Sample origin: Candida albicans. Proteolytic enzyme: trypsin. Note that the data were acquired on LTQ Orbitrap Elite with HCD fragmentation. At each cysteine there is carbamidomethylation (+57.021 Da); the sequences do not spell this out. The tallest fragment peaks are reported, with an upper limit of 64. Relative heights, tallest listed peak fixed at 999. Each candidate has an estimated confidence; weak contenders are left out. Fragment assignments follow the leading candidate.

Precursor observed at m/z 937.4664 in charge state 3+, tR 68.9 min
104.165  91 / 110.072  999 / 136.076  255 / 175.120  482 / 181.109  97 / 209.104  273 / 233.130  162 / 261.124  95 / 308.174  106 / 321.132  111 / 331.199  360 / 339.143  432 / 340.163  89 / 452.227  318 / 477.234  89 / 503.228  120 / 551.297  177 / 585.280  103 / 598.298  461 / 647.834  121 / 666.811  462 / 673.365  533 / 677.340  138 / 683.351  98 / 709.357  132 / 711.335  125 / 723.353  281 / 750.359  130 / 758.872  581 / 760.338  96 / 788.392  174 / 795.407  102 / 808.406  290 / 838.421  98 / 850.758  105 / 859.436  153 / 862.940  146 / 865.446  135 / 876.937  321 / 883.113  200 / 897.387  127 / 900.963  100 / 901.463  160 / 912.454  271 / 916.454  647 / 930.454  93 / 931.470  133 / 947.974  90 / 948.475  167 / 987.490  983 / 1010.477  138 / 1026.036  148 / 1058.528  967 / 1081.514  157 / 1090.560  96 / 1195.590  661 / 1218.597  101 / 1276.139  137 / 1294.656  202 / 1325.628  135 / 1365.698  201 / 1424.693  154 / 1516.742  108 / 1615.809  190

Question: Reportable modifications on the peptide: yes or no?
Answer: No reportable modification.

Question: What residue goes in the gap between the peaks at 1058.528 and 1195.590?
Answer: Difference 137.062, in line with histidine (H) (residue mass 137.059).

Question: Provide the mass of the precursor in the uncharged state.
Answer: 2809.377 Da [(m/z − 1.00728) × 3].

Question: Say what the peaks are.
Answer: y1 175.120 | y6 673.365 | y7 788.392 | y8 859.436 | y9 916.454 | y10 987.490 | y11 1058.528 | y12 1195.590 | y12++ 598.298 | y13 1294.656 | y13++ 647.834 | y14 1365.698 | y14++ 683.351 | y17++ 865.446 | y18++ 900.963 | y20++ 1026.036 | y21++ 1090.560 | y24+++ 850.758 | y25+++ 883.113 | b2 261.124 | b4 503.228 | b7 897.387 | b8 1010.477 | b9 1081.514 | b11++ 666.811 | b12++ 723.353 | b13 1516.742 | b13++ 758.872 | b14 1615.809 | b14++ 808.406 | b15++ 876.937 | b16++ 912.454 | b17++ 947.974 | b13-NH3++ 750.359 | a2 233.130 | parent-H2O+++ 931.470 | internal-AH-CO 181.109 | internal-AH 209.104 | internal-AVH 308.174 | internal-PNQ 340.163 | imm. H 110.072 | imm. Y 136.076 | y18++ M+1 901.463 | b17++ M+1 948.475

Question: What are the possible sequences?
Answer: YPNQQEHLAHNIAVHAAGADAAIQDR, probability 99%